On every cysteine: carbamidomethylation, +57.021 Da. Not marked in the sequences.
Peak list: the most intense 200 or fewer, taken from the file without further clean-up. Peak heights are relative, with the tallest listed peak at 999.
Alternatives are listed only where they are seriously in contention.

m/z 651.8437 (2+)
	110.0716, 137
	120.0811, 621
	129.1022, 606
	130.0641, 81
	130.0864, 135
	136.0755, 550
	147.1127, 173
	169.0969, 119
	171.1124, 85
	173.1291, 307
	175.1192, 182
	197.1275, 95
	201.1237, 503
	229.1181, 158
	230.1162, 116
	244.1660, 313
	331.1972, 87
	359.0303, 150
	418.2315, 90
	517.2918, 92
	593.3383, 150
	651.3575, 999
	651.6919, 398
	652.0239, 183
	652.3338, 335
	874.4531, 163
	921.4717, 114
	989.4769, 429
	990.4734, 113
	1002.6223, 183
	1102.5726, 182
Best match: LSLDEDLVSSPK
Chance of being right: 0.50
Other contenders: LSLDEDIVSSPK, 0.50
Neutral mass: 1301.673 Da
Labelled peaks, taking the likeliest candidate: 129.1022 y1-H2O, 130.0864 y1-NH3, 147.1127 y1, 173.1291 a2, 201.1237 b2, 229.1181 int LD, 244.1660 y2, 331.1972 y3, 418.2315 y4, 517.2918 y5, 874.4531 y8, 989.4769 y9, 990.4734 y9 isotope, 1102.5726 y10

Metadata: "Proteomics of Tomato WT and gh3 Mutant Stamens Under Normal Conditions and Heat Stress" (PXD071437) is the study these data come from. The analysed material came from Solanum lycopersicum. Experimental condition: strain: Micro-Tom; material: stamens from 10 mm floral buds. Proteins were cut into peptides with trypsin. Instrument for these spectra: Q Exactive.